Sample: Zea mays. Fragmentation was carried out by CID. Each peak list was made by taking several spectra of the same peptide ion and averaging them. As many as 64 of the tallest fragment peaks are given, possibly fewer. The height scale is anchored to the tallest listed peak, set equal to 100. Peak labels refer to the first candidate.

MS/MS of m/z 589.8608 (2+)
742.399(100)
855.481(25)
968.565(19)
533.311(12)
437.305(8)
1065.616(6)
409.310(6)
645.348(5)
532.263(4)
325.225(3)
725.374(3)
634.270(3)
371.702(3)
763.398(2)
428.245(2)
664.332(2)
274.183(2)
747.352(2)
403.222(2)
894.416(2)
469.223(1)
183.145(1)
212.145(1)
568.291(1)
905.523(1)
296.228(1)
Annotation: 274.183 = y2, 403.222 = y3, 532.263 = y4, 645.348 = y5, 742.399 = y6, 371.702 = y6²⁺, 855.481 = y7, 428.245 = y7²⁺, 968.565 = y8, 1065.616 = y9, 533.311 = y9²⁺, 437.305 = b4, 905.523 = b8, 725.374 = y6-NH3, 183.145 = a2, 296.228 = a3, 409.310 = a4, 469.223 = int PIEE, 568.291 = int PIEEV
Match: LPLLPIEEVR
Estimated confidence: 0.99
Competing matches: none found
PTMs: none; Elemental formula: C55H95N13O15; Calculated monoisotopic mass: 1177.7071 Da; Explained intensity: 93%